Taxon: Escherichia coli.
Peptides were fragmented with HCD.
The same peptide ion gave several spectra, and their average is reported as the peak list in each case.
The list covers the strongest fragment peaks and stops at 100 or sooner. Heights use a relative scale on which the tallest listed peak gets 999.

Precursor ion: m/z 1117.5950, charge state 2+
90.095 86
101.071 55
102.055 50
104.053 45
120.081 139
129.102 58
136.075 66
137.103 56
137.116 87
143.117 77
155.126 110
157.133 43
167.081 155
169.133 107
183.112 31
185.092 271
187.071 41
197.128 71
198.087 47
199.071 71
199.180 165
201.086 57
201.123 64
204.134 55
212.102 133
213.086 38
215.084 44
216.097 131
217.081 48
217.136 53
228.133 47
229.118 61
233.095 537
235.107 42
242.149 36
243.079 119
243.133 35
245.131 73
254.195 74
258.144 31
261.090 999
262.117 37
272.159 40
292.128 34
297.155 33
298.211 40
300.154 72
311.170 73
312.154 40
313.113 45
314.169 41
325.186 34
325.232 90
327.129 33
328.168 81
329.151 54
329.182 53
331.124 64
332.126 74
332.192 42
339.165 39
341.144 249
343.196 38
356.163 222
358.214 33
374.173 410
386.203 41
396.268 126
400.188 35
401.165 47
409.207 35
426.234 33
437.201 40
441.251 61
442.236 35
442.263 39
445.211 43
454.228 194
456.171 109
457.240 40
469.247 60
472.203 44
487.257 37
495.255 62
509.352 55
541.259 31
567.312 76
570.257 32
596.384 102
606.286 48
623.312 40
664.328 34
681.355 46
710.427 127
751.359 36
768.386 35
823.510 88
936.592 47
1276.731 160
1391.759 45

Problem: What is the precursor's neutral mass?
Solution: That works out to 2233.175 Da: (m/z − 1.00728) × 2.

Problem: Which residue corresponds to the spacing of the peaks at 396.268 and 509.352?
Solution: It works out to 113.084, which fits leucine or isoleucine (L/I) (residue mass 113.084).

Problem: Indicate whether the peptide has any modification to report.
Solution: Modified: yes (a heavy SILAC label on K21).

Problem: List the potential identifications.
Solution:
  EMLIADGIDPNELLNSLAAVK(+8)	0.99

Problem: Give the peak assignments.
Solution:
102.06 a1
104.05 M immonium
137.12 y1-18
155.13 y1
183.11 int SL-18
185.09 int DP-28
187.07 int AD
201.12 int SL
212.10 int PN
213.09 int DP
217.14 int ML-28
228.13 int LN
229.12 int ID
233.10 a2
242.15 int AAV
243.08 b2-18
243.13 int EL
245.13 int ML
254.20 y2
261.09 b2
272.16 int SLA
298.21 int LIA
300.15 int IAD
325.23 y3
327.13 int DPN
341.14 int PNE
343.20 int SLAA
356.16 b3-18
358.21 int MLI
374.17 b3
386.20 int NSLA
396.27 y4
401.17 int DGID
454.23 int PNEL
456.17 int DPNE
469.25 b4-18
487.26 b4
509.35 y5
567.31 int PNELL
596.38 y6
681.36 int PNELLN
710.43 y7
823.51 y8
936.59 y9
1276.73 y12
1391.76 y13

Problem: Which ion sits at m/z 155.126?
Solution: The peak at m/z 155.126 is y1: the last residue (K), charge 1+.

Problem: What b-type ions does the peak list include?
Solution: b2, b3 and b4.

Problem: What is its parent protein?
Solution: DNA-binding protein H-NS (hns, P0ACF8), residues 63 to 83.

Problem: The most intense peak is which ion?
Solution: At m/z 261.090: b2, corresponding to the first 2 residues (EM), charge 1+.